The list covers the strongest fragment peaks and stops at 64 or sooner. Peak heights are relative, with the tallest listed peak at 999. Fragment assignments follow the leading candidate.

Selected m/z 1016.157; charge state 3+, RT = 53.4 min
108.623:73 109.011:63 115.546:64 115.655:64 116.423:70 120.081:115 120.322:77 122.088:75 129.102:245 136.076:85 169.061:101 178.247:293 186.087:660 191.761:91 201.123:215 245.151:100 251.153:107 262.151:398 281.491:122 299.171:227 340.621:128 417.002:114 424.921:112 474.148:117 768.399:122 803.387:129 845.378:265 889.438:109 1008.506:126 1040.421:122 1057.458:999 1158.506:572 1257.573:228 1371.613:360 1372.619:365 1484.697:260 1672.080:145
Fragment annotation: [(262.151, "y(2) +SR"), (845.378, "y(7)"), (1057.458, "y(9) +PD"), (1158.506, "y(10) +T"), (1257.573, "y(11) +V"), (1371.613, "y(12) +N"), (1484.697, "y(13) +L"), (186.087, "b(2) +GQ"), (299.171, "b(3) +L"), (1040.421, "y(9)-NH3"), (169.061, "b(2)-NH3"), (201.123, "internal LS"), (120.081, "F immonium"), (136.076, "Y immonium"), (1372.619, "y(12) isotope")]
Match: GQLFDLSKPC(cam)VM(ox)GILNVTPDSFYADSR [fairly confident, 90%]
Bonds covered: 9 of 26
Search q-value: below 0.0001

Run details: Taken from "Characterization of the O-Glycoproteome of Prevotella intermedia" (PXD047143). Material from Prevotella intermedia ATCC 25611 = DSM 20706 was analysed. Conditions of this sample: strain: ATCC 25611. Protease used: trypsin. What were the spectra measured on? Orbitrap Fusion Lumos.